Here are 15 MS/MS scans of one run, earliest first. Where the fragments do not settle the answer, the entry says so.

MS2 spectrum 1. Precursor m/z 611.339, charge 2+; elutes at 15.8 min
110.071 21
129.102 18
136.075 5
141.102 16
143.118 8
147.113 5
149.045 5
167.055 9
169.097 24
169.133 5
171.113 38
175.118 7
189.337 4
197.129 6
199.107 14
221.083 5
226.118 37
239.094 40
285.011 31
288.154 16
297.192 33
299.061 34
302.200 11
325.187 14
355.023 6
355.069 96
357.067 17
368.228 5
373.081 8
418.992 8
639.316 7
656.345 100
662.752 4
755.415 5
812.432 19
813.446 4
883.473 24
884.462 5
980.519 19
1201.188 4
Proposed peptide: VAAPAGVPQQQR (0.99)
PTMs: none; Elemental formula: C52H88N18O16; Species: Phaeodactylum tricornutum
Fragment assignments: a(2) = 143.118, b(2) = 171.113, y(1) = 175.118, internal PAG = 226.118, internal VPQ = 325.187, y(5)-NH3 = 639.316, y(5) = 656.345, y(6) = 755.415, y(7) = 812.432, y(8) = 883.473, y(9) = 980.519

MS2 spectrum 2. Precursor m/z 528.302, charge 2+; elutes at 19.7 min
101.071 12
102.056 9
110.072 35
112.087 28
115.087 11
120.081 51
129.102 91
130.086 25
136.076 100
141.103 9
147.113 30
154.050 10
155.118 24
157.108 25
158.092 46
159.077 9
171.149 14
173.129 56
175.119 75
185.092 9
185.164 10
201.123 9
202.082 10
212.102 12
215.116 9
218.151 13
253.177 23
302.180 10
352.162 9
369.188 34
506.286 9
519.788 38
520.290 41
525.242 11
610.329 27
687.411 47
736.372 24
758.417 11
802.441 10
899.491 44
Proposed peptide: RPDLQLTGR (0.99)
PTMs: none; Elemental formula: C44H78N16O14; Species: Phaeodactylum tricornutum
Fragment assignments: Imm-Q = 101.071, Imm-R-NH3 = 112.087, y(1)-H2O = 157.108, y(1)-NH3 = 158.092, y(1) = 175.119, y(2)-NH3 = 215.116, b(3)-NH3 = 352.162, b(3) = 369.188, precursor-NH3 2+ = 519.788, precursor-NH3 2+ isotope = 520.290, b(5) = 610.329, y(6) = 687.411, y(7) = 802.441, y(8) = 899.491

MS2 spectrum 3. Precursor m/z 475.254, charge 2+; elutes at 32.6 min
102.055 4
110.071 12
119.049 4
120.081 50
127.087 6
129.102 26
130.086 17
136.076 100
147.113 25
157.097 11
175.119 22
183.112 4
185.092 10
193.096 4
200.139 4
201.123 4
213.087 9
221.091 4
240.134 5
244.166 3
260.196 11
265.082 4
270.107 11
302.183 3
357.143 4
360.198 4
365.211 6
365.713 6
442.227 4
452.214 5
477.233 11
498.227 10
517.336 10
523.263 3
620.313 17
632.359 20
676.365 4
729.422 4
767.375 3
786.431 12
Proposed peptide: YGPDGSILK (0.99)
PTMs: none; Elemental formula: C43H68N10O14
Fragment assignments: y(1)-H2O = 129.102, y(1)-NH3 = 130.086, Imm-Y = 136.076, y(1) = 147.113, internal SI-H2O = 183.112, internal PD-CO = 185.092, a(2) = 193.096, internal SI = 201.123, internal PD = 213.087, b(2) = 221.091, y(2) = 260.196, internal GPD = 270.107, y(7) 2+ = 365.211, y(5) = 517.336, y(6) = 632.359, y(7) = 729.422, y(8) = 786.431

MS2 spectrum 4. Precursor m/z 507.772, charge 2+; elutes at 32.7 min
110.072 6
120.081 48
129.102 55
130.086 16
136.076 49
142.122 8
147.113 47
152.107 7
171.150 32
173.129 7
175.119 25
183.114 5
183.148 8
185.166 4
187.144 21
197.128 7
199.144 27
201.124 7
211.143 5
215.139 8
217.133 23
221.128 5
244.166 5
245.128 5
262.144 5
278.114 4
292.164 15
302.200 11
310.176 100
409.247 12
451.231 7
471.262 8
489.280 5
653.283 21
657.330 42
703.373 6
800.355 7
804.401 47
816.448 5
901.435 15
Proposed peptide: LPFGEQAPR (0.99)
PTMs: none; Elemental formula: C46H71N13O13; Species: Phaeodactylum tricornutum
Fragment assignments: Imm-F = 120.081, y(1) = 175.119, a(2) = 183.148, b(2) = 211.143, y(8) 2+ = 451.231, y(4) = 471.262, y(6) = 657.330, y(7) = 804.401, y(8) = 901.435

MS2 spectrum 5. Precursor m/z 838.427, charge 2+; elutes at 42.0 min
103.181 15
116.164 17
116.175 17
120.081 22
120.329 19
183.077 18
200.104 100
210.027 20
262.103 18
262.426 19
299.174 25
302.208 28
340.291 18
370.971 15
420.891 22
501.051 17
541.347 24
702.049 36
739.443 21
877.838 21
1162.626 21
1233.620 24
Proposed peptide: AQVFQSM(ox)EPTPVAVR (0.90)
PTMs: oxidation on M7; Elemental formula: C73H118N20O23S; Species: Phaeodactylum tricornutum
Fragment assignments: Imm-F = 120.081, b(2)-NH3 = 183.077, b(2) = 200.104, b(3) = 299.174, y(5) = 541.347, y(7) = 739.443

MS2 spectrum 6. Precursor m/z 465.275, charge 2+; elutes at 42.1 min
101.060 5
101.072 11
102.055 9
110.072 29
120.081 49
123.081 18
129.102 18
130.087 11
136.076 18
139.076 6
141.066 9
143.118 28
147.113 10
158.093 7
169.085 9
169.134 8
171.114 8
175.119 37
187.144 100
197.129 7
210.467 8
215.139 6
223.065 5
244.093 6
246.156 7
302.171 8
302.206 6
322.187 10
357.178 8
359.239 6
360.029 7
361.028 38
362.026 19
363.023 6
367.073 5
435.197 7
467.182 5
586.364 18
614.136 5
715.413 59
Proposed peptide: TIENLLAR (0.50); alternatively TIENLIAR (0.50)
I/L variants: identical fragment masses.
Fragment assignments, assuming the first: Imm-E = 102.055, y(1)-NH3 = 158.093, y(1) = 175.119, a(2) = 187.144, b(2)-H2O = 197.129, b(2) = 215.139, y(2) = 246.156, internal IEN = 357.178, y(3) = 359.239, y(5) = 586.364, y(6) = 715.413

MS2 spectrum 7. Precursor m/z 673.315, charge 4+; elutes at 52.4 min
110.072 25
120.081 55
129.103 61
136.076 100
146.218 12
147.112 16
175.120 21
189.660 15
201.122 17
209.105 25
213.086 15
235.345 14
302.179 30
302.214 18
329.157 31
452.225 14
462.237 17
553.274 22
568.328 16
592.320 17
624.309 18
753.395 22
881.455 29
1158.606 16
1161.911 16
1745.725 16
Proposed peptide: HASTVGASSSSYADPDYLQADLAHAR (0.60); alternatively none of these (0.40)
Fragment assignments: Imm-H = 110.072, Imm-Y = 136.076, y(1) = 175.120, b(2) = 209.105, b(6) = 553.274, b(7) = 624.309, y(7) = 753.395, y(8) = 881.455

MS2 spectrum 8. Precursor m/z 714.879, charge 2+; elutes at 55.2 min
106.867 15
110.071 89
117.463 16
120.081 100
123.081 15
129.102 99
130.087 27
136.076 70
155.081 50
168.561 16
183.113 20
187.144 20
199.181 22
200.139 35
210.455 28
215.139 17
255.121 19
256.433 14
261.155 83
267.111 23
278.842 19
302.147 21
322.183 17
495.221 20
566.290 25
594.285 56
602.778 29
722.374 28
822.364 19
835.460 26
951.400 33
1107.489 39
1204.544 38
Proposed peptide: IDEHVIFNSLNK (0.90)
PTMs: none; Elemental formula: C64H101N17O20; Species: Phaeodactylum tricornutum
Fragment assignments: Imm-H = 110.071, Imm-F = 120.081, y(1)-H2O = 129.102, y(1)-NH3 = 130.087, y(2) = 261.155, b(4) = 495.221, a(5) = 566.290, b(5) = 594.285, y(6) = 722.374, y(7) = 835.460

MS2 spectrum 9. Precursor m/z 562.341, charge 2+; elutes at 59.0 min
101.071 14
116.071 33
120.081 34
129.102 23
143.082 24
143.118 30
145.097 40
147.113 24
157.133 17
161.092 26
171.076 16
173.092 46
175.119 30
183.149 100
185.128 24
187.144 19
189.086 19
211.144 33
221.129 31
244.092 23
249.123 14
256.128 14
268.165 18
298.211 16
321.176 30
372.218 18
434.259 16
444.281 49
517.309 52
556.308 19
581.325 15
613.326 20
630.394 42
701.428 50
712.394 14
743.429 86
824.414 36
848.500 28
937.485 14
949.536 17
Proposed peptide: GLPLPTTPSIK (0.90)
PTMs: none; Elemental formula: C52H90N12O15; Species: Phaeodactylum tricornutum
Fragment assignments: y(1)-H2O = 129.102, a(2) = 143.118, y(1) = 147.113, b(3) = 268.165, y(7) 2+ = 372.218, y(4) = 444.281, y(7) = 743.429

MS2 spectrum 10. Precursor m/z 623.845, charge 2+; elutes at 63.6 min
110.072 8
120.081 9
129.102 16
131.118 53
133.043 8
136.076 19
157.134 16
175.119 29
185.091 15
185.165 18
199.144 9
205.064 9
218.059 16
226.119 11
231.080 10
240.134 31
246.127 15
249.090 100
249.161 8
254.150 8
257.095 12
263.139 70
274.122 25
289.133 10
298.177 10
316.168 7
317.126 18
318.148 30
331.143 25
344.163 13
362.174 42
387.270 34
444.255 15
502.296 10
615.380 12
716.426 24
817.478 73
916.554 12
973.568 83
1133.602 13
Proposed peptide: LC(cam)GVTTLDVIR (0.99)
PTMs: carbamidomethylation on C2; Elemental formula: C53H95N15O17S; Species: Phaeodactylum tricornutum
Fragment assignments: Imm-C(cam) = 133.043, y(1) = 175.119, a(2) = 246.127, b(2) = 274.122, internal C(cam)GV = 317.126, b(3) = 331.143, y(3) = 387.270, y(4) = 502.296, y(5) = 615.380, y(6) = 716.426, y(7) = 817.478, y(8) = 916.554, y(9) = 973.568, y(10) = 1133.602

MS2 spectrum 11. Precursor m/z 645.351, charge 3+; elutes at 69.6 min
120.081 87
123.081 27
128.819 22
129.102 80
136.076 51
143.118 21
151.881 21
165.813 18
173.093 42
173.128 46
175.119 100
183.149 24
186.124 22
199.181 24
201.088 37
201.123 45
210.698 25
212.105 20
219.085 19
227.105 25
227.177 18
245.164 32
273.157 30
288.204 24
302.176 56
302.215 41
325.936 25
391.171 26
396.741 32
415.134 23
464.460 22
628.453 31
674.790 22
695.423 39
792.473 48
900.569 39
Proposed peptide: SISQSNSLDPIPPNVPLR (0.90)
PTMs: none; Elemental formula: C84H140N24O28; Species: Phaeodactylum tricornutum
Fragment assignments: a(2) = 173.128, y(1) = 175.119, b(2) = 201.123, y(2) = 288.204, y(7) 2+ = 396.741, y(6) = 695.423, y(7) = 792.473

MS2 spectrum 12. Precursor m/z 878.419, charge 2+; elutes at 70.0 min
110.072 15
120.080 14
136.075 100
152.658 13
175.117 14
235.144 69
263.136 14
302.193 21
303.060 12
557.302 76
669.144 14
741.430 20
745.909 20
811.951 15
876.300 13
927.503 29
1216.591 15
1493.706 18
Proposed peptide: YVGGYSSDWALPSPTR (0.90)
PTMs: none; Elemental formula: C80H114N20O25; Species: Phaeodactylum tricornutum
Fragment assignments: Imm-Y = 136.075, y(1) = 175.117, a(2) = 235.144, b(2) = 263.136, y(5) = 557.302, y(7) = 741.430, y(8) = 927.503, y(11) = 1216.591, y(14) = 1493.706

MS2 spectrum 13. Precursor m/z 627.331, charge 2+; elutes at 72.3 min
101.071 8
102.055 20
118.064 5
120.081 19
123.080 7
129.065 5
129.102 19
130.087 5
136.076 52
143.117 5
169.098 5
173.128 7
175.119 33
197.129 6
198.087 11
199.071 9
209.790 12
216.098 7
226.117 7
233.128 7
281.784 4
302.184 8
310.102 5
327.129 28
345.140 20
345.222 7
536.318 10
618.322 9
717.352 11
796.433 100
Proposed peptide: QSEIPYTIFR (0.99)
PTMs: none; Elemental formula: C58H88N14O17; Species: Phaeodactylum tricornutum
Fragment assignments: a(1) = 101.071, Imm-E = 102.055, Imm-F = 120.081, Imm-Y = 136.076, y(1) = 175.119, b(2)-H2O = 198.087, b(2)-NH3 = 199.071, b(2) = 216.098, b(3)-H2O = 327.129, b(3) = 345.140, y(4) = 536.318, precursor-H2O 2+ = 618.322, y(6) = 796.433

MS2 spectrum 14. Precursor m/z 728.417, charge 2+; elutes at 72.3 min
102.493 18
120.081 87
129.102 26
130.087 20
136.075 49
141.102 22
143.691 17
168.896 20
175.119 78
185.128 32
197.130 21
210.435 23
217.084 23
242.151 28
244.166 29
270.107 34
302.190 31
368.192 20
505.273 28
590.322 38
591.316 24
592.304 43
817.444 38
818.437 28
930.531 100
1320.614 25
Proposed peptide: ALGANVLNIGSAVTR (0.90)
PTMs: none; Elemental formula: C62H110N20O20; Species: Phaeodactylum tricornutum
Fragment assignments: y(1) = 175.119, b(2) = 185.128, b(3) = 242.151, y(6) = 590.322, y(8) = 817.444, y(9) = 930.531

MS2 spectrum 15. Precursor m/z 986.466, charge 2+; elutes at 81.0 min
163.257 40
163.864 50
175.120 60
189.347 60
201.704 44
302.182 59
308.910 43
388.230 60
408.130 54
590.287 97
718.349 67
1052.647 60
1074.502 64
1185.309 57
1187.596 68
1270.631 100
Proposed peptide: GAGGTFFM(ox)LDQLQSDNVR (0.90)
PTMs: oxidation on M8; Elemental formula: C84H130N24O29S; Species: Phaeodactylum tricornutum
Fragment assignments: y(1) = 175.120, y(3) = 388.230, y(5) = 590.287, y(6) = 718.349, y(9) = 1074.502, y(10) = 1187.596, y(11)-CH4SO = 1270.631

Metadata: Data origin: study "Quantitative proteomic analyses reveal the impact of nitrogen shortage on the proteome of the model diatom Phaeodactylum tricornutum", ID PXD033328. organism=Phaeodactylum tricornutum. Conditions of this sample: strain: Pt1 CCMP2561; material: cells; time: 7 days. Protease used: trypsin. Which instrument and fragmentation? Q Exactive HF and HCD.